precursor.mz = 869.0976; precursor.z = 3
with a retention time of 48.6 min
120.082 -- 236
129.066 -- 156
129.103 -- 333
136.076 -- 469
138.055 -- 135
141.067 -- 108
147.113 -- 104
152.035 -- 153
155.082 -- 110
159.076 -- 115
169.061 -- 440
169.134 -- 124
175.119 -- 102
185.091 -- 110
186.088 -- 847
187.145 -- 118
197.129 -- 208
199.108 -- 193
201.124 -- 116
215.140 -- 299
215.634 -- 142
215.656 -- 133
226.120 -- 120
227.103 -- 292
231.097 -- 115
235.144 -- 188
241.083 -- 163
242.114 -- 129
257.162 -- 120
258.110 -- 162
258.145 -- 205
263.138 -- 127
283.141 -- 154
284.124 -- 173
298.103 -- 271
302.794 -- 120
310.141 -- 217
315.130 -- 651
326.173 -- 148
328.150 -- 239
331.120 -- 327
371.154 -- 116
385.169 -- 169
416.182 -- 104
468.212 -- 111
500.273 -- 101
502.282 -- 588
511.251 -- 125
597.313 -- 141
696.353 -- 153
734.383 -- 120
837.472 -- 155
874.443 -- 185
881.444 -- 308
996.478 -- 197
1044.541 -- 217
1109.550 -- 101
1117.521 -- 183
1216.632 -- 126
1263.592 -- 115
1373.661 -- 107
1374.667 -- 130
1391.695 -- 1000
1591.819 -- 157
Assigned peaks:
- 147.113: y1
- 734.383: y6
- 881.444: y7
- 996.478: y8
- 1109.550: y9
- 1391.695: y12
- 696.353: y12(2+)
- 1591.819: y14
- 186.088: b2
- 315.130: b3
- 129.103: y1-H2O
- 257.162: y2-H2O
- 258.145: y2-NH3
- 1373.661: y12-H2O
- 1374.667: y12-NH3
- 169.061: b2-NH3
- 298.103: b3-NH3
- 511.251: b5-H2O
- 283.141: internal PGQ
- 284.124: internal GPE
- 310.141: internal PET-H2O
- 328.150: internal PET
- 120.082: imm(F)
Shortlist:
  GQELTTGPETSLPGQLDFTSRDQK [probable]
Modified residues: none | Mass error: +1.6 ppm | Intensity explained: 48% | Bond coverage: 9 of 23 | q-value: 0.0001

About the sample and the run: The sample: material: conidial surface peptides (trypsin shaving); medium: potato dextrose agar. Digestion of the proteins employed trypsin. Analysis was carried out on Q Exactive HF.